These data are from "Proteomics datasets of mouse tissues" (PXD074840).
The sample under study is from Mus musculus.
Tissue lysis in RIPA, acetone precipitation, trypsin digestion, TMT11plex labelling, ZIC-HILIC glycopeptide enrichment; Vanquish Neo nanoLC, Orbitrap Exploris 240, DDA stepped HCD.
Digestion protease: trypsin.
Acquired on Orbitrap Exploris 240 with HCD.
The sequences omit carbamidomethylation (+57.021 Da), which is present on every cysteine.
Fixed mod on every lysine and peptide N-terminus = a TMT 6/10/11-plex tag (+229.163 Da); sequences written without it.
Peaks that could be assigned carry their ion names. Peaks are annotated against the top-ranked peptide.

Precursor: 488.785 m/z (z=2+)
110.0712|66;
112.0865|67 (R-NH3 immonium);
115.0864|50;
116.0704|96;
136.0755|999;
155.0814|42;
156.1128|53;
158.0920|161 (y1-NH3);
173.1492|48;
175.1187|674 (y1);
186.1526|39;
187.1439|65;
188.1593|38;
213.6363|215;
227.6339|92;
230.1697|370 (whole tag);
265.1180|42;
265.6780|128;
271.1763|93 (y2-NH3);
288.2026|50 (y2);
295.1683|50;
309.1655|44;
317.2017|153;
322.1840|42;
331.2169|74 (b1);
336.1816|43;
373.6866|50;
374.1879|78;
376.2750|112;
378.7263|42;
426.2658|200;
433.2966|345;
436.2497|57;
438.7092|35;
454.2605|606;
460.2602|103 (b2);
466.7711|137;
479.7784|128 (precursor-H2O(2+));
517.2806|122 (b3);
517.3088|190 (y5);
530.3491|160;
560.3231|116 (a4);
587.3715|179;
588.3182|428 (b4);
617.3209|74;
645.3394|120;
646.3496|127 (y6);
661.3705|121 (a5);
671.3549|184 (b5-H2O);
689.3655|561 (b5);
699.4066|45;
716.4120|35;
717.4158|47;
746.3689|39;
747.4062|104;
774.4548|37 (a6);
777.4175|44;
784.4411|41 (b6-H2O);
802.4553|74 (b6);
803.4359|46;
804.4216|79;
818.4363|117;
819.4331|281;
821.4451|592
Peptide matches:
1. TEGATLR (prob. 0.99)
Formula: C38[13C]4H74N11[15N]O14; Calculated mass: 975.5552 Da; Matched intensity: 39%; Backbone bonds with an ion: 6 of 6; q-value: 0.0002; Protein match: Endoribonuclease LACTB2 (Lactb2, Q99KR3); Protein positions: 132-138; Neutral mass: 975.555 Da
Probable second peptide in the scan: SHYEEGPGK, 3+, precursor 487.93. Ions: 376.2750 = y1, 433.2966 = y2, 454.2605 = b2, 530.3491 = y3, 587.3715 = y4, 617.3209 = b3, 716.4120 = y5, 746.3689 = b4